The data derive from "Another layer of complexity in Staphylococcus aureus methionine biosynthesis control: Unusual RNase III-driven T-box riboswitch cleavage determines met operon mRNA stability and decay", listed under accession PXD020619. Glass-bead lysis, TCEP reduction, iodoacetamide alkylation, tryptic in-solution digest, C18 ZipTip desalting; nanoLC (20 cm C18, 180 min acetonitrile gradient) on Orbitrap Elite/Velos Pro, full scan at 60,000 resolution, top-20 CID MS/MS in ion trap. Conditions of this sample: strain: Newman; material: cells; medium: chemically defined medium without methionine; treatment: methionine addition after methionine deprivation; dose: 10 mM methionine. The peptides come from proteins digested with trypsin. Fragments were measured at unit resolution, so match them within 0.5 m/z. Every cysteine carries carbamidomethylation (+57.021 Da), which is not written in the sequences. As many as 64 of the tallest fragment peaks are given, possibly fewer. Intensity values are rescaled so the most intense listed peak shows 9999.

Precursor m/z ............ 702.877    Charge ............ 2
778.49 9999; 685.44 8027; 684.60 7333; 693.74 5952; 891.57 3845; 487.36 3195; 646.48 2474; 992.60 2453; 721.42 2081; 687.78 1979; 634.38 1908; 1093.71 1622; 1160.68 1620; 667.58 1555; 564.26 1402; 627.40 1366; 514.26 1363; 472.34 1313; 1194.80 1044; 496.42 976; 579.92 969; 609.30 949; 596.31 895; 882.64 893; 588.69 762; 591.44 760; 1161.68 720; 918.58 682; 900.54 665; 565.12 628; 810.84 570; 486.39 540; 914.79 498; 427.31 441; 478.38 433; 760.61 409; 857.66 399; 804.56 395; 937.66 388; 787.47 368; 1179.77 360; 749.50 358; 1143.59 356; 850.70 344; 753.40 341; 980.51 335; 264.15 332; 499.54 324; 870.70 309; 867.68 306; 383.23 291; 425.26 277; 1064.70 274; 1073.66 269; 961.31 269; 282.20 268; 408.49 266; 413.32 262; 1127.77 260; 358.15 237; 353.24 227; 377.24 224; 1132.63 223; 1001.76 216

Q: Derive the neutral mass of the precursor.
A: The neutral mass is 1403.739 Da, from (m/z − 1.00728) × 2.

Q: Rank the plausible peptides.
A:
#1 LPTTTIGSFPQSR: 0.99

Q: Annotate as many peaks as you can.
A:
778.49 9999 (y7); 685.44 8027 (n/a); 684.60 7333 (b7); 693.74 5952 (precursor-H2O++); 891.57 3845 (y8); 487.36 3195 (y4); 646.48 2474 (y12++); 992.60 2453 (y9); 721.42 2081 (y6); 687.78 1979 (n/a); 634.38 1908 (y5); 1093.71 1622 (y10); 1160.68 1620 (n/a); 667.58 1555 (n/a); 564.26 1402 (n/a); 627.40 1366 (b6); 514.26 1363 (b5); 472.34 1313 (n/a); 1194.80 1044 (y11); 496.42 976 (b5-H2O); 579.92 969 (n/a); 609.30 949 (n/a); 596.31 895 (n/a); 882.64 893 (n/a); 588.69 762 (n/a); 591.44 760 (n/a); 1161.68 720 (n/a); 918.58 682 (b9); 900.54 665 (b9-H2O); 565.12 628 (n/a); 810.84 570 (n/a); 486.39 540 (a5); 914.79 498 (n/a); 427.31 441 (n/a); 478.38 433 (n/a); 760.61 409 (n/a); 857.66 399 (n/a); 804.56 395 (n/a); 937.66 388 (n/a); 787.47 368 (n/a); 1179.77 360 (n/a); 749.50 358 (n/a); 1143.59 356 (b11); 850.70 344 (n/a); 753.40 341 (n/a); 980.51 335 (n/a); 264.15 332 (n/a); 499.54 324 (n/a); 870.70 309 (n/a); 867.68 306 (n/a); 383.23 291 (n/a); 425.26 277 (n/a); 1064.70 274 (n/a); 1073.66 269 (n/a); 961.31 269 (n/a); 282.20 268 (n/a); 408.49 266 (n/a); 413.32 262 (b4); 1127.77 260 (n/a); 358.15 237 (n/a); 353.24 227 (n/a); 377.24 224 (n/a); 1132.63 223 (n/a); 1001.76 216 (n/a)

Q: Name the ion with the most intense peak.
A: The annotation at m/z 778.49 is y7, which stands for the last 7 residues (GSFPQSR), charge 1+.

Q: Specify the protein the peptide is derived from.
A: 5-methyltetrahydropteroyltriglutamate--homocysteine methyltransferase (metE, A6QE38), residues 415 to 427.

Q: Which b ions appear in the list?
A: b4, b5, b6, b7, b9 and b11.